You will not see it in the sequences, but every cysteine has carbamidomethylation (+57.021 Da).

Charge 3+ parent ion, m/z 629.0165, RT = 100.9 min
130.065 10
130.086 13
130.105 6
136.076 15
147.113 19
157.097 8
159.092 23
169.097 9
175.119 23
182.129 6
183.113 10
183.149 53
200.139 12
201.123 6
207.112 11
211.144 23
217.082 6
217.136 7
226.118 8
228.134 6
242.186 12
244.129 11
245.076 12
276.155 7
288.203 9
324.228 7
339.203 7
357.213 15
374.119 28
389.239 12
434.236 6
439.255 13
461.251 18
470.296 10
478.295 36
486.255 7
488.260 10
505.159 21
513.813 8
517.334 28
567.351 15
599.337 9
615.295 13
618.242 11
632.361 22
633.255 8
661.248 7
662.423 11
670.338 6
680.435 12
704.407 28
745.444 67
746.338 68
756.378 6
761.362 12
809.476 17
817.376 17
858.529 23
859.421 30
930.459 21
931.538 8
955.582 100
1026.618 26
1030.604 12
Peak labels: [(147.11, "y1"), (276.16, "y2"), (389.24, "y3"), (517.33, "y4"), (632.36, "y5"), (745.44, "y6"), (858.53, "y7"), (955.58, "y8"), (478.30, "y8^2"), (1026.62, "y9"), (513.81, "y9^2"), (242.19, "b2"), (357.21, "b3"), (486.26, "b4"), (615.30, "b5"), (746.34, "b6"), (859.42, "b7"), (930.46, "b8"), (130.09, "y1-17"), (339.20, "b3-18"), (169.10, "int AP"), (183.15, "int PI-28"), (211.14, "int PI"), (217.08, "int DE-28"), (244.13, "int KD"), (245.08, "int DE"), (324.23, "int PIL"), (374.12, "int DEE"), (439.26, "int PILD"), (470.30, "int ILDK"), (505.16, "int DEEM"), (567.35, "int PILDK"), (680.44, "int PILDKL")]
Match: LKDEEMIAPILDKLEK
P(correct): 99%
Modified residues: none
Elemental formula: C84H145N19O27S
Monoisotopic mass: 1884.0278 Da
Explained intensity: 69%
Precursor neutral mass: 1884.028 Da
Stretches of unproven order: L1-K2

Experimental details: Derived from Dicentrarchus labrax. Conditions of this sample: material: liver; time: 85 days of feeding. enzyme=trypsin. Data acquired on Q Exactive.